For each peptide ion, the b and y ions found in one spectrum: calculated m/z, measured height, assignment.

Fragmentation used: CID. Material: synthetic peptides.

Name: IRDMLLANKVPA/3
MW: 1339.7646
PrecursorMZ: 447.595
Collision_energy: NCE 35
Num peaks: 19
187.108 262 y2
286.176 20 y3
300.179 131 y6²⁺
315.176 40 b5²⁺
356.721 121 y7²⁺
371.718 242 b6²⁺
385.219 30 b3
407.236 172 b7²⁺
413.263 30 y8²⁺
414.271 101 y4
464.258 20 b8²⁺
516.260 20 b4
528.314 282 y5
577.839 999 b10²⁺
599.351 232 y6
614.348 10 y11²⁺
629.344 131 b5
712.435 30 y7
742.428 61 b6

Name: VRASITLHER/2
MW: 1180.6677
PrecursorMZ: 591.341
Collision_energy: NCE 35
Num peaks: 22
175.119 189 y1
256.177 189 b2
304.162 75 y2
327.214 57 b3
384.722 19 y6²⁺
414.246 38 b4
428.238 19 y7²⁺
439.764 264 b8²⁺
441.220 151 y3
463.756 75 y8²⁺
504.285 377 b9²⁺
527.330 132 b5
541.807 189 y9²⁺
554.305 226 y4
628.378 75 b6
655.352 320 y5
741.462 434 b7
768.436 151 y6
855.468 283 y7
878.521 320 b8
926.505 999 y8
1007.563 829 b9

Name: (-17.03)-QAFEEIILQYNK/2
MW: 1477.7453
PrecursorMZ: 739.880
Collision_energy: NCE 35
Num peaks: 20
261.156 60 y2
330.145 40 b3
424.219 400 y3
459.187 60 b4
552.278 579 y4
575.311 40 y9²⁺
588.230 300 b5
648.845 170 y10²⁺
665.362 779 y5
684.364 30 y11²⁺
701.314 749 b6
778.446 549 y6
814.398 999 b7
891.530 190 y7
927.482 729 b8
1020.572 90 y8
1055.541 80 b9
1149.615 10 y9
1218.604 160 b10
1332.647 30 b11

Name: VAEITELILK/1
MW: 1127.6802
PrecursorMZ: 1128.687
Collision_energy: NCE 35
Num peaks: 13
373.281 40 y3
413.239 120 b4
486.365 220 y4
514.287 70 b5
615.408 120 y5
643.330 410 b6
716.455 150 y6
756.414 999 b7
829.539 160 y7
869.498 709 b8
958.582 70 y8
982.582 140 b9
1029.619 30 y9

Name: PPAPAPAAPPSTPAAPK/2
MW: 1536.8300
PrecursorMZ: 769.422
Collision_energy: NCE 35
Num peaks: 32
244.166 230 y2
266.150 160 b3
315.203 70 y3
363.203 50 b4
386.240 90 y4
433.243 70 y9²⁺
434.240 250 b5
468.761 20 y10²⁺
483.293 310 y5
504.280 10 y11²⁺
531.293 20 b6
552.806 210 y12²⁺
584.340 50 y6
588.325 30 y13²⁺
602.330 140 b7
636.851 90 y14²⁺
671.372 20 y7
672.370 80 y15²⁺
673.367 869 b8
720.896 210 y16²⁺
865.478 909 y9
867.472 30 b10
936.515 230 y10
954.504 90 b11
1007.552 50 y11
1055.552 470 b12
1104.605 579 y12
1175.642 50 y13
1223.642 110 b14
1272.695 460 y14
1294.679 999 b15
1343.732 70 y15

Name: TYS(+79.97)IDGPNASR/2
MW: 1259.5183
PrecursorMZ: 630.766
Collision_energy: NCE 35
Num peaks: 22
262.151 180 y2
265.118 320 b2
272.646 10 y5²⁺
333.188 100 y3
358.670 20 y7²⁺
415.212 20 y8²⁺
432.117 100 b3
447.231 519 y4
498.711 40 y9²⁺
544.284 290 y5
545.201 120 b4
580.243 60 y10²⁺
601.305 809 y6
660.228 390 b5
716.332 999 y7
717.249 260 b6
814.302 10 b7
829.416 150 y8
928.345 10 b8
996.415 599 y9
999.382 60 b9
1086.414 20 b10

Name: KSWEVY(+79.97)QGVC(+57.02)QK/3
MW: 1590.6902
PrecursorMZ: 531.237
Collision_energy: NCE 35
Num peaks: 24
216.134 60 b2
267.639 30 y4²⁺
275.171 30 y2
296.150 40 y5²⁺
315.666 10 b5²⁺
360.179 130 y6²⁺
402.214 20 b3
435.202 360 y3
437.181 290 b6²⁺
481.694 999 y7²⁺
501.210 410 b7²⁺
579.255 150 b9²⁺
591.292 569 y5
595.749 20 y9²⁺
630.325 390 b5
659.270 40 b10²⁺
688.789 20 y10²⁺
719.350 100 y6
723.300 90 b11²⁺
732.305 10 y11²⁺
873.354 120 b6
962.380 20 y7
1001.413 30 b7
1058.434 40 b8

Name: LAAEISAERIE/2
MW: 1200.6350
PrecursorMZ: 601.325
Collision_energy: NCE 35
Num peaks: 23
185.128 40 b2
256.166 60 b3
261.145 130 y2
385.208 250 b4
409.224 50 y7²⁺
417.246 190 y3
471.256 869 b9²⁺
498.292 330 b5
509.264 90 y9²⁺
527.798 519 b10²⁺
544.783 20 y10²⁺
546.288 310 y4
585.324 90 b6
617.325 380 y5
656.361 120 b7
704.357 999 y6
785.404 110 b8
817.441 410 y7
941.505 450 b9
946.484 120 y8
1017.521 220 y9
1054.589 300 b10
1088.558 20 y10

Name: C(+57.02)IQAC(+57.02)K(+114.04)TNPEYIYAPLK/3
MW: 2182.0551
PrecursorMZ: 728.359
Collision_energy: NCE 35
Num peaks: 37
274.122 70 b2
352.721 10 y6²⁺
357.250 140 y3
402.181 130 b3
428.287 160 y4
434.252 20 y7²⁺
473.218 110 b4
488.721 30 b7²⁺
498.774 20 y8²⁺
545.742 190 b8²⁺
547.300 999 y9²⁺
591.350 280 y5
594.268 40 b9²⁺
604.322 170 y10²⁺
633.248 130 b5
654.845 110 y11²⁺
658.790 180 b10²⁺
704.434 360 y6
740.321 80 b11²⁺
775.914 60 y12²⁺
796.863 150 b12²⁺
855.930 220 y13²⁺
867.497 460 y7
875.386 60 b6
878.395 70 b13²⁺
891.448 200 y14²⁺
913.914 60 b14²⁺
955.477 250 y15²⁺
962.440 30 b15²⁺
976.434 90 b7
996.540 80 y8
1012.019 50 y16²⁺
1018.982 20 b16²⁺
1090.477 260 b8
1093.593 470 y9
1207.636 70 y10
1308.683 30 y11

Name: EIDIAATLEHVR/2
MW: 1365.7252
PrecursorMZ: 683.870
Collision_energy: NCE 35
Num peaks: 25
243.134 30 b2
274.187 60 y2
358.161 160 b3
411.246 250 y3
413.233 40 y7²⁺
448.751 80 y8²⁺
471.245 70 b4
505.293 190 y9²⁺
540.289 400 y4
542.282 110 b5
562.807 370 y10²⁺
596.814 20 b11²⁺
613.319 100 b6
619.349 60 y11²⁺
653.373 320 y5
714.367 60 b7
754.421 619 y6
825.458 869 y7
827.451 50 b8
896.495 999 y8
956.494 30 b9
1009.579 110 y9
1093.552 70 b10
1124.606 170 y10
1192.621 90 b11

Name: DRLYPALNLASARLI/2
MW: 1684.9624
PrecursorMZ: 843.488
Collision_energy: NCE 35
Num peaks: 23
272.135 10 b2
472.324 10 y4
548.283 40 b4
559.356 10 y5
630.393 20 y6
707.924 20 y13²⁺
716.373 20 b6
721.399 160 b13²⁺
743.477 20 y7
777.941 100 b14²⁺
785.975 999 y14²⁺
829.457 20 b7
857.520 20 y8
943.500 20 b8
970.604 20 y9
1041.641 10 y10
1056.584 20 b9
1127.621 30 b10
1138.694 140 y11
1214.653 10 b11
1285.690 10 b12
1301.758 50 y12
1414.842 50 y13

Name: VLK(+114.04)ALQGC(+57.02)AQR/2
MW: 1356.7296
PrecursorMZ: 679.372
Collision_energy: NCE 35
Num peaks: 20
303.178 60 y2
374.215 100 y3
384.242 40 b6²⁺
455.298 509 b3
526.335 180 b4
534.245 110 y4
573.296 999 y9²⁺
591.267 759 y5
592.316 140 b10²⁺
629.838 150 y10²⁺
639.419 300 b5
719.325 480 y6
767.477 320 b6
824.499 60 b7
832.409 430 y7
903.447 819 y8
984.530 80 b8
1055.567 50 b9
1145.584 60 y9
1183.625 90 b10